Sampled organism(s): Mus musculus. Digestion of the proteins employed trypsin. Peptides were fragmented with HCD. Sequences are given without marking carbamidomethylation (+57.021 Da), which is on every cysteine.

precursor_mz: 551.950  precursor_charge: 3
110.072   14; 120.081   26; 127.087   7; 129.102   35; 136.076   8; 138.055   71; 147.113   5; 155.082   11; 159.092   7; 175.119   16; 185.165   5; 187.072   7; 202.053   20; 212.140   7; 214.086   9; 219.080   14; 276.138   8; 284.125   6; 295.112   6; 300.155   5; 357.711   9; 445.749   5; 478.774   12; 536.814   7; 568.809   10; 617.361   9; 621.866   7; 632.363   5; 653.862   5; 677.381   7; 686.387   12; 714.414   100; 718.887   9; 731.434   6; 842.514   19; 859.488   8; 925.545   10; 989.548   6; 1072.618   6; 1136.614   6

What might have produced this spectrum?
AM(ox)EGIFM(ox)KPSELLR (0.99)

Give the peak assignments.
175.12: y1 +R | 617.36: y5 | 714.41: y6 +P | 357.71: y6++ | 842.51: y7 +K | 989.55: y8 +M(ox) | 1136.61: y9 +F | 568.81: y9++ | 653.86: y11++ +GI | 219.08: b2 +AM(ox) | 925.55: y8-CH4SO | 1072.62: y9-CH4SO | 536.81: y9-CH4SO++ | 621.87: y11-CH4SO++ | 155.08: b2-CH4SO | 284.13: b3-CH4SO | 187.07: int. EG | 276.14: int. M(ox)K | 295.11: int. FM(ox) | 300.16: int. EGI | 120.08: imm(F)

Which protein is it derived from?
Stromal cell-derived factor 2 (Sdf2, Q9DCT5), residues 190 to 203.

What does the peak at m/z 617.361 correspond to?
The peak at m/z 617.361 is assigned to y5, which represents the last 5 residues (SELLR), charge 1+.

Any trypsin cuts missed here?
It has none.

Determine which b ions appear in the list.
b2.